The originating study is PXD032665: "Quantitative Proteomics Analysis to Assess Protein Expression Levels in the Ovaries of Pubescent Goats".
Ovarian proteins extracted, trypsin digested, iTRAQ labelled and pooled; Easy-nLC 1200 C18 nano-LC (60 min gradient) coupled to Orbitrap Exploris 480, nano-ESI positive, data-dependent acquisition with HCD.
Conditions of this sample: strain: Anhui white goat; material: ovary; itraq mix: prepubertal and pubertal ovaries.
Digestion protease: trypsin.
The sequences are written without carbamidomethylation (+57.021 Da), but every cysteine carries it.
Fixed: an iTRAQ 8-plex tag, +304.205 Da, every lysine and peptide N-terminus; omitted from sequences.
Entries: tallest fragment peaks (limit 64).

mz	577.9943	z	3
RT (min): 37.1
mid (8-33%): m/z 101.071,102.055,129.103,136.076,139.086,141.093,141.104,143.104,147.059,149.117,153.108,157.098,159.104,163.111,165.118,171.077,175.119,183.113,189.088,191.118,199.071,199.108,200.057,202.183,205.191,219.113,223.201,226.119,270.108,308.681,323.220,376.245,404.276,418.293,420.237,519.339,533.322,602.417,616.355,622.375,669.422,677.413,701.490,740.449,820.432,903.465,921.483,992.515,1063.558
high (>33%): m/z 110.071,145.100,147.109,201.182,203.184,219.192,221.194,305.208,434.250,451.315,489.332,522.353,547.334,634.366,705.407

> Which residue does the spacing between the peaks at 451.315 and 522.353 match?
The separation is 71.038, consistent with alanine (A) at residue mass 71.037.

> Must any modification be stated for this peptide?
Yes, report deamidation on N5.

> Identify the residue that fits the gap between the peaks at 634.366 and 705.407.
The spacing comes out at 71.041. That corresponds to alanine (A), residue mass 71.037.

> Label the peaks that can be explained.
451.315 -> y1 +K, 522.353 -> y2 +A, 669.422 -> y3 +F, 740.449 -> y4 +A, 434.250 -> b1 +E, 547.334 -> b2 +L, 634.366 -> b3 +S, 705.407 -> b4 +A, 820.432 -> b5 +N(deam), 921.483 -> b6 +T, 992.515 -> b7 +A, 1063.558 -> b8 +A, 616.355 -> b3-H2O, 903.465 -> b6-H2O, 519.339 -> a2, 677.413 -> a4, 102.055 -> Imm-E

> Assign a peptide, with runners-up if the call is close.
ELSAN(deam)TAAFAK (confidence 99%)

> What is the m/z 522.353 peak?
You are looking at y2 at m/z 522.353, which corresponds to the last 2 residues (AK), charge 1+.

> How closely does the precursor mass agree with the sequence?
The m/z should be 577.9961 in theory, so the error is -3.1 ppm.

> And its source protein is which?
Sorting nexin-2 (SNX2, A0A8C2QX43), residues 336 to 346.

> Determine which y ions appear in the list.
y1, y2, y3 and y4.